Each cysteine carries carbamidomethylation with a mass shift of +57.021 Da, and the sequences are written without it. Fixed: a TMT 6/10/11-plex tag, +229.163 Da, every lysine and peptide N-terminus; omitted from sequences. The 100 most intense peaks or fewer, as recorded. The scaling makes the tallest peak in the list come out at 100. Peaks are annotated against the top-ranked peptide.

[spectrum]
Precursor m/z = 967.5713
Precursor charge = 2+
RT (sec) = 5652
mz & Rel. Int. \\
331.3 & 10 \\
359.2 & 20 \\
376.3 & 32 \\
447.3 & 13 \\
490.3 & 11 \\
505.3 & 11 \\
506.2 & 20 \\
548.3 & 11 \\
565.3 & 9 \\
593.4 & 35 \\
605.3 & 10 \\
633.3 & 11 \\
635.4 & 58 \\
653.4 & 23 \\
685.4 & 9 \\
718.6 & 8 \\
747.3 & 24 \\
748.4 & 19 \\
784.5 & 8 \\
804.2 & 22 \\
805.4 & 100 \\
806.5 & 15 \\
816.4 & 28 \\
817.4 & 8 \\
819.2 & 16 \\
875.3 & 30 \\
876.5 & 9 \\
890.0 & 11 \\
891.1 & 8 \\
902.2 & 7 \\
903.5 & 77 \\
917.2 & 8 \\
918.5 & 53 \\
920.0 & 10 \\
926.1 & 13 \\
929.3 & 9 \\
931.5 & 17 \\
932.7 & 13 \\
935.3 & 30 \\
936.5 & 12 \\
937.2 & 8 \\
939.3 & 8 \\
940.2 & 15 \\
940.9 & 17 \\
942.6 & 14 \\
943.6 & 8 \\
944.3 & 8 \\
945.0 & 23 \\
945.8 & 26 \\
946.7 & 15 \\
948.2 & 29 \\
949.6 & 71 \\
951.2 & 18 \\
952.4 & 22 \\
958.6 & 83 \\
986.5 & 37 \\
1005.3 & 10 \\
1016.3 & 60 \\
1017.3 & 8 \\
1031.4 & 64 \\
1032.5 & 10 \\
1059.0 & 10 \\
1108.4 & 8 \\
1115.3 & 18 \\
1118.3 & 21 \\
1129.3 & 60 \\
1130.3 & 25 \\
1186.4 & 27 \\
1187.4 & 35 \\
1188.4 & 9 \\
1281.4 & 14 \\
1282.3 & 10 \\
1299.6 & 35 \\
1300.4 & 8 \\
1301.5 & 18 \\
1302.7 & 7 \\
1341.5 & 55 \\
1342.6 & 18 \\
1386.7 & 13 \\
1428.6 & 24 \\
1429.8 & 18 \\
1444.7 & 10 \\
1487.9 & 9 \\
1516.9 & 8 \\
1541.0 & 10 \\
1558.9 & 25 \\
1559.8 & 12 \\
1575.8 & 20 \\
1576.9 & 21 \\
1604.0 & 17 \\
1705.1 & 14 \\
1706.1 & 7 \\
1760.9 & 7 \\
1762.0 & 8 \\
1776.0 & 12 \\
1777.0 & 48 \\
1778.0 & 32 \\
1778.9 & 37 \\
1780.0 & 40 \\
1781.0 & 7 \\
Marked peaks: 331.3 b1, 376.3 y1, 447.3 y2, 505.3 b3, 548.3 y3, 605.3 a4, 633.3 b4, 635.4 y4, 747.3 b5, 804.2 b6, 805.4 y6, 806.5 y6 M+1, 903.5 b7, 918.5 y7, 958.6 parent-H2O++, 1016.3 b8, 1017.3 b8 M+1, 1031.4 y8, 1032.5 y8 M+1, 1129.3 b9, 1130.3 b9 M+1, 1186.4 b10, 1187.4 y10, 1188.4 y10 M+1, 1299.6 b11, 1300.4 b11 M+1, 1301.5 y11, 1386.7 b12, 1516.9 y13, 1558.9 b14, 1559.8 b14 M+1, 1604.0 y14
First choice: TSSQNGVLLGISTAK
Confidence: firm, 99%
Mods: only the fixed ones
Precursor error: +1.6 ppm
Protein: Laminin subunit alpha-1 (LAMA1, P25391)
Position in protein: 2922-2936
Protein's organism: Homo sapiens
Residues the ladder does not order: none

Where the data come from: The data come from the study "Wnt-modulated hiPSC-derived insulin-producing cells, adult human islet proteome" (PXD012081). Derived from Homo sapiens. Sample details: run type: fraction series; material: hiPSC-derived pancreatic endocrine cells and adult pancreatic islets (mixed in TMT pool); extract: basic pH reversed-phase peptide fraction. Digestion enzyme: trypsin. Precursors were fragmented using CID; instrument: Orbitrap Fusion. Fragment m/z values are accurate only to about 0.5.